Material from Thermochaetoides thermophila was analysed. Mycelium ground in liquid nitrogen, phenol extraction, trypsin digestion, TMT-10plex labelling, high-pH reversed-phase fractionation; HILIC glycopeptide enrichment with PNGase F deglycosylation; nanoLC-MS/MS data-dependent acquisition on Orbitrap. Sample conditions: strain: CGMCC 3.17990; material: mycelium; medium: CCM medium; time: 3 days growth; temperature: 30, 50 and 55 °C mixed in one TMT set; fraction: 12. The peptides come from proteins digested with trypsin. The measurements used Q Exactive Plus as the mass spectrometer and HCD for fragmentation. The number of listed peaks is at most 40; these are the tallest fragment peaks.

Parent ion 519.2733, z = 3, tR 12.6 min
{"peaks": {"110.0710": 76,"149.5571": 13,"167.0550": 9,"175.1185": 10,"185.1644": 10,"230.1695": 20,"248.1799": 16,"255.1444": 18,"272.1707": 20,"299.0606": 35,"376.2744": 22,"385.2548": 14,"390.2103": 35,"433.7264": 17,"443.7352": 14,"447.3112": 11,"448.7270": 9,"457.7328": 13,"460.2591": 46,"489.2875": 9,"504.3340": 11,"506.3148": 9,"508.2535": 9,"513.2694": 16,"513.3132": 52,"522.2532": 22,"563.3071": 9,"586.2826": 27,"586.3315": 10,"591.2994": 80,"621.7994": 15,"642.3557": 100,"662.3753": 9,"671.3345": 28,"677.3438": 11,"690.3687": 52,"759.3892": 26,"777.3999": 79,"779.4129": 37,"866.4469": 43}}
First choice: (tmt)-TEMVSHEQLPR [0.99]
Modifications: a TMT 6/10/11-plex tag on the N-terminus
Molecular formula: C63[13C]4H111N18[15N]O21S
Monoisotopic mass: 1554.8027 Da
Explained intensity: 79%
Backbone bonds with an ion: 9 of 10
Protein match: non-specific serine/threonine protein kinase (CTHT_0061830, G0SFF2)
Taxon: Chaetomium thermophilum
Observed mass: 1554.798 Da
Order not shown by the fragments: T1-E2
Annotated peaks:
- 110.0710: imm. H
- 175.1185: y1
- 230.1695: cleaved tag
- 255.1444: y2-17
- 272.1707: y2
- 385.2548: y3
- 390.2103: y6(2+)
- 433.7264: y7(2+)
- 448.7270: b6-18(2+)
- 457.7328: b6(2+)
- 460.2591: b2
- 508.2535: internal HEQL
- 513.2694: prec-18(3+)
- 513.3132: y4
- 522.2532: b7(2+)
- 563.3071: a3
- 586.2826: b8(2+)
- 591.2994: b3
- 642.3557: y5
- 662.3753: a4
- 690.3687: b4
- 759.3892: b5-18
- 777.3999: b5
- 779.4129: y6
- 866.4469: y7